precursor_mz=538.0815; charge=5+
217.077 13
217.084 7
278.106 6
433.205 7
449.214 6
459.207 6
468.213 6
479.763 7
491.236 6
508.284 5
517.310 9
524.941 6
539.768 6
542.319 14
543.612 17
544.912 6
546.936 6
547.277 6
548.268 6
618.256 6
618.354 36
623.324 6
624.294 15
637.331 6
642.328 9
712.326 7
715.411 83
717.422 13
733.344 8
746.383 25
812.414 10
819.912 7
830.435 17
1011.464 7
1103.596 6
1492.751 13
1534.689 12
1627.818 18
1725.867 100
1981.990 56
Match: IIVDTYGGAAPHGGGAFSGKDPTKVDR
Conf.: confident
Formula: C118H184N34O38 | Monoisotopic mass: 2685.3511 Da | Mass error: +7.4 ppm | Explained intensity: 64% | Backbone bonds with an ion: 12 of 26 | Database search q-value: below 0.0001 | Order taken from the database: I1-T5, G13-S18, G19-K20, K24-R27
Peak annotations:
y4	517.31
y5	618.35
y6	715.41
y7	830.44
y9++	508.28
y15++	746.38
y16+++	543.61
y17	1725.87
y19+++	623.32
y20+++	642.33
y21	1981.99
b5	542.32
internal-DT	217.08

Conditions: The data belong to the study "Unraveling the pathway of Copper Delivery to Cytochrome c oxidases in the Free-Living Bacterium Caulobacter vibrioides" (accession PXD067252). Sample: Caulobacter vibrioides NA1000. Sample conditions: strain: NA1000; material: whole cells. The protease used was trypsin. Instrument of acquisition: timsTOF Pro.